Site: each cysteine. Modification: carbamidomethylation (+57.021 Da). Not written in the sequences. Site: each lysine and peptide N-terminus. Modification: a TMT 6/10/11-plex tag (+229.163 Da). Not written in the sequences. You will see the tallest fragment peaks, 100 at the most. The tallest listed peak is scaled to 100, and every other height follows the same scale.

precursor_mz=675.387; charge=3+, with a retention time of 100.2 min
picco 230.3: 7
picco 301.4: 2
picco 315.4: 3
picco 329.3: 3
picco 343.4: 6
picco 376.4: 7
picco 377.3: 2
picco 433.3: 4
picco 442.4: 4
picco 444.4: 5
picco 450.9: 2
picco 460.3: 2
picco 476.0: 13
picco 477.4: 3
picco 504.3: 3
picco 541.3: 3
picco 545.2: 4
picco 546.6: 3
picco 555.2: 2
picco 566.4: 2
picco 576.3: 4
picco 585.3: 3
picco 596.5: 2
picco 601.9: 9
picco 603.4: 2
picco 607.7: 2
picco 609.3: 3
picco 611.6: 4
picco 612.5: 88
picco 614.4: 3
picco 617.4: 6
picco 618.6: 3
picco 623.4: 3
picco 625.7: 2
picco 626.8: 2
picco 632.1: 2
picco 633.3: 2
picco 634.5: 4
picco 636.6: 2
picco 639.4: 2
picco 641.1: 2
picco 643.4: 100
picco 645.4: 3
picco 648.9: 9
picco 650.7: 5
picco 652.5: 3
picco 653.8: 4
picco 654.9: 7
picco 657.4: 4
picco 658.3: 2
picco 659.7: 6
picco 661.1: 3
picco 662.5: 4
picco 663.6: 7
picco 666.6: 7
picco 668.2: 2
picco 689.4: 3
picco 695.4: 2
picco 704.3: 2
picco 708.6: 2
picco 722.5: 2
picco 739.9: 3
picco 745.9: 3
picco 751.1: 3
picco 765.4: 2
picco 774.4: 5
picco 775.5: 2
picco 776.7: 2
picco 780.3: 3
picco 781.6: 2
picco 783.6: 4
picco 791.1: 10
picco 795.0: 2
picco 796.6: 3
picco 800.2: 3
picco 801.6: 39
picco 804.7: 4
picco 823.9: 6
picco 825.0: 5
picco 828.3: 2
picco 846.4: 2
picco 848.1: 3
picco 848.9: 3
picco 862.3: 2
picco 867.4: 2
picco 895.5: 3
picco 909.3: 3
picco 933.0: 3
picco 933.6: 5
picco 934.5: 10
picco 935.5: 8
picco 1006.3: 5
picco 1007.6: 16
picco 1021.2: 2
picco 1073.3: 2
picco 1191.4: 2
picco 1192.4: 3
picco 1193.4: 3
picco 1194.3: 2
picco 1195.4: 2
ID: VDFCKDPSAIGK, probability 0.99
Modifications: only the fixed ones
Elemental formula: C82[13C]12H153N18[15N]3O25S
Measured neutral mass: 2023.139 Da
Order taken from the database: F3-D6, P7-S8
Identified fragments:
ion	m/z
b1	329.3
y1	376.4
y1 iso1	377.3
y2	433.3
b2	444.4
y3	546.6
b6²⁺	612.5
y4	617.4
y10²⁺	791.1
y6	801.6

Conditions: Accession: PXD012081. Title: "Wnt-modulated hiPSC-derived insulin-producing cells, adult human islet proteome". Sample species: Homo sapiens. Conditions of this sample: run type: fraction series; material: hiPSC-derived pancreatic endocrine cells and adult pancreatic islets (mixed in TMT pool); extract: basic pH reversed-phase peptide fraction. Cleaved with trypsin. Tandem mass spectra were obtained on Orbitrap Fusion by means of CID fragmentation. Fragment tolerance: 0.5 m/z.